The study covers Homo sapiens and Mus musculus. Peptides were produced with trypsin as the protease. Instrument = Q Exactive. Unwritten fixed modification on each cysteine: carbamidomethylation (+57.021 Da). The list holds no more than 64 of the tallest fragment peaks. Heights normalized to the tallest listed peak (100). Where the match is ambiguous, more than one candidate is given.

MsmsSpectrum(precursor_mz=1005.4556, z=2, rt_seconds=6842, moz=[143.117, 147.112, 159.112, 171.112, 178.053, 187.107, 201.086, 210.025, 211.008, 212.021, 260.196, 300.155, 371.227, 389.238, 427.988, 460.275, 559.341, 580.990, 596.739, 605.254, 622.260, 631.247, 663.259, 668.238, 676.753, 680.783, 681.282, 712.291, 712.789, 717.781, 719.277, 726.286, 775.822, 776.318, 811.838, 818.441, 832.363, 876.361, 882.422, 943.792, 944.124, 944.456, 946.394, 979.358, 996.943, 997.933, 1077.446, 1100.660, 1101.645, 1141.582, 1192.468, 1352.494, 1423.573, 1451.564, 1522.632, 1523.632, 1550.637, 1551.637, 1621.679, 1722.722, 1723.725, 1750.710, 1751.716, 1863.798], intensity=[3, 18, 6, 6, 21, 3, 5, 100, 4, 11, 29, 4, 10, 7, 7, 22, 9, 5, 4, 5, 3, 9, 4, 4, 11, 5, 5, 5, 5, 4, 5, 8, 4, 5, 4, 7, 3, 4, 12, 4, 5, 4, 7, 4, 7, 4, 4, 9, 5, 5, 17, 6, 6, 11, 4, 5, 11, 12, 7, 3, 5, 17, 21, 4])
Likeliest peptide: MDNSRDLNMDCVVAEIK 0.99
Molecular formula: C80H136N24O30S3
Calculated mass: 2008.9016 Da
Error: -2.5 ppm
Matched intensity: 57%
Measured neutral mass: 2008.897 Da
Fragment assignments:
ion	m/z
y2	260.196
y4	460.275
b15 13C	1751.716
y1	147.112
b15	1750.710
b10	1192.468
y15 2+	882.422
b13 13C	1551.637
b12	1451.564
b11 2+	676.753
b13	1550.637
y3-H2O	371.227
y5	559.341
b12 2+	726.286
precursor-NH3 2+	996.943
b14	1621.679
y3	389.238
y7	818.441
b8	946.394
a12	1423.573
b11	1352.494
internal VA	171.112
b6	719.277
a15 13C	1723.725
internal AE	201.086
a13 13C	1523.632
b13 2+ 13C	776.318
internal VAE	300.155
a13	1522.632
b11-NH3 2+	668.238
b10 2+	596.739
b13 2+	775.822
b9	1077.446
b16	1863.798
b12-NH3 2+	717.781
a15	1722.722
b7	832.363
internal VA-CO	143.117